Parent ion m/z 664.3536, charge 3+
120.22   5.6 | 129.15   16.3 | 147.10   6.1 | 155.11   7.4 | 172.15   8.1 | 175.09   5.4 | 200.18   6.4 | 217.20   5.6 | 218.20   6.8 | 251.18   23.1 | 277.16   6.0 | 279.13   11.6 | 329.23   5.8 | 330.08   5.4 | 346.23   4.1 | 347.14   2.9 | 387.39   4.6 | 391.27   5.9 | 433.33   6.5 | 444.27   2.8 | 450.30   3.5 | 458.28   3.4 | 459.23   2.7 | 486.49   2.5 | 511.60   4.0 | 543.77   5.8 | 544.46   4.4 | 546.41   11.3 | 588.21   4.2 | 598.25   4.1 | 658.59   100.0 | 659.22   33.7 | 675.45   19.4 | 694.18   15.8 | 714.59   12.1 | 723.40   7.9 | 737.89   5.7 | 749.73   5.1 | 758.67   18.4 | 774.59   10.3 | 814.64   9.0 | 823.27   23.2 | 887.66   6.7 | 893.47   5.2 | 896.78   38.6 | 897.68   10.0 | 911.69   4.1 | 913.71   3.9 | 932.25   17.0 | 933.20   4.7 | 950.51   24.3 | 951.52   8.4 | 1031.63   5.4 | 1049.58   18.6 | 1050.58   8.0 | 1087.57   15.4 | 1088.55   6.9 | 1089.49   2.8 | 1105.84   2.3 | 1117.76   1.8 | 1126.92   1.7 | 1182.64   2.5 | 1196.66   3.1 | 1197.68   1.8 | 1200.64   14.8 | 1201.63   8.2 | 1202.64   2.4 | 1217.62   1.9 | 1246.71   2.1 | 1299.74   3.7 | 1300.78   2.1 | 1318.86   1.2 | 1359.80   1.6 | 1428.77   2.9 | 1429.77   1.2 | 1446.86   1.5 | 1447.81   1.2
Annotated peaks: y1 +K (147.10), y2 +A (218.20), y3 +K (346.23), y4 +S (433.33), y4++ (217.20), y5 +L (546.41), y6 +E (675.45), y7 +V (774.59), y8++ +L (444.27), y10 +DD (1117.76), y12++ +LR (694.18), y13++ +E (758.67), y15++ +FE (896.78), y16++ +A (932.25), b10 (1217.62), b11++ +V (659.22), b12++ +E (723.40), y1-H2O (129.15), b4-H2O (458.28), b5-NH3 (588.21), b9-NH3 (1087.57), b10-NH3 (1200.64), b12-H2O++ (714.59), a2 (172.15), b14-H2O++ or y14-NH3++ (814.64), y14++ or b14++ (823.27), precursor-H2O+++ (658.59), F immonium (120.22), b9-NH3 isotope (1088.55), b10-NH3 isotope (1201.63)
Rank 1: QAFEELRDDLVELSKAK
Confidence: 0.99
PTMs: none | Elemental formula: C87H143N23O30 | Explained intensity: 63% | Bonds covered: 13 of 16 | From protein: Pumilio homolog 3 (PUM3, Q15397) | Organism: Homo sapiens | Order taken from the database: F3-E4, L6-R7

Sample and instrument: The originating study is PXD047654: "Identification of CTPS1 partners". Material from Homo sapiens was analysed. Experimental condition: strain: HEK293T; material: cells; extract: GFP-Trap immunoprecipitate, on-bead tryptic digest. The digest was prepared with trypsin. Mass spectrometer: Orbitrap Fusion. Fragmentation method: HCD. Expect fragment mass errors of up to 0.5 m/z.